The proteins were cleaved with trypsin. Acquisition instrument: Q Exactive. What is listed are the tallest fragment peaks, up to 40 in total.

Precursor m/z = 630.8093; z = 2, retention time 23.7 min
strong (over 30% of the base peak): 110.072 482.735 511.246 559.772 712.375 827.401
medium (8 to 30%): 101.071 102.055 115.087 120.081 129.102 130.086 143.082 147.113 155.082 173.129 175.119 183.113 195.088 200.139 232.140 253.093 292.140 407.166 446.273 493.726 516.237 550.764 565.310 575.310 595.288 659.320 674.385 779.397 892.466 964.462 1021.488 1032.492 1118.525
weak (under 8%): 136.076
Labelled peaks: 175.119 (y1) | 232.140 (y2) | 565.310 (y5) | 712.375 (y6) | 827.401 (y7) | 964.462 (y8) | 482.735 (y8 2+) | 1021.488 (y9) | 511.246 (y9 2+) | 1118.525 (y10) | 559.772 (y10 2+) | 595.288 (y11 2+) | 143.082 (b2) | 550.764 (y10-H2O 2+) | 115.087 (a2) | 155.082 (int PG) | 195.088 (int GH) | 253.093 (int HD) | 292.140 (int PGH) | 407.166 (int PGHD) | 110.072 (immonium H) | 120.081 (immonium F)
Candidate peptides: {"AAPGHDFSFVGR": "99%"}
Calculated mass: 1259.6047 Da
Precursor mass error: -0.5 ppm
Backbone bonds with an ion: 9 of 11
Stretches of unproven order: S8-V10